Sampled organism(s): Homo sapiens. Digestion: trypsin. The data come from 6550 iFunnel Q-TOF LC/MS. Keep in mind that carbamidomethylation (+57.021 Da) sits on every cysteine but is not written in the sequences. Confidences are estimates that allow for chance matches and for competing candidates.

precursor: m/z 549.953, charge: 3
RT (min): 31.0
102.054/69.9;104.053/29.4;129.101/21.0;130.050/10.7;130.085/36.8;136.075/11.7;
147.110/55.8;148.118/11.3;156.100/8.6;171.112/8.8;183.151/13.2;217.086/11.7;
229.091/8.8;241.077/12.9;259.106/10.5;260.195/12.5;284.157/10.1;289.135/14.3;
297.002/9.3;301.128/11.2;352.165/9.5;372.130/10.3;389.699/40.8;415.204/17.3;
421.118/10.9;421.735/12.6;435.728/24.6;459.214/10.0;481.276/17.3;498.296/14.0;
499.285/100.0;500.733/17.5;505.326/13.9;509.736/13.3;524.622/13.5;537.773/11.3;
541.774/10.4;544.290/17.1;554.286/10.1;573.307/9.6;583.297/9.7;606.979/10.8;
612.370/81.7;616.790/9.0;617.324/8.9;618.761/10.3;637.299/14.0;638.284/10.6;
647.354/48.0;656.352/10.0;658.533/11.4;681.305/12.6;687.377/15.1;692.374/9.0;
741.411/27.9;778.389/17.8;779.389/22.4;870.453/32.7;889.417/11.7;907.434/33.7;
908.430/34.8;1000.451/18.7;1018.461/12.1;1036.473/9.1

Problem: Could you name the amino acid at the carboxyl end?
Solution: That is lysine (K).

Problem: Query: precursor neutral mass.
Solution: The expression (m/z − 1.00728) × 3 evaluates to 1646.837 Da.

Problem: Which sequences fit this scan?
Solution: KAVAEIEEMCNILK
Reliability: 99%

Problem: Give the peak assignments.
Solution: 499.29 (b5); 612.37 (b6); 102.05 (imm. E); 147.11 (y1); 647.35 (y5); 389.70 (y6++); 130.09 (y1-NH3); 908.43 (y7 M+1); 907.43 (y7); 870.45 (b8); 104.05 (imm. M); 741.41 (b7); 435.73 (b8++); 129.10 (y1-H2O); 778.39 (y6); 481.28 (b5-H2O); 509.74 (y8-H2O++); 260.20 (y2); 1018.46 (y8-H2O); 889.42 (y7-H2O); 421.12 (int. EMC); 638.28 (b11++); 1036.47 (y8); 171.11 (int. AV)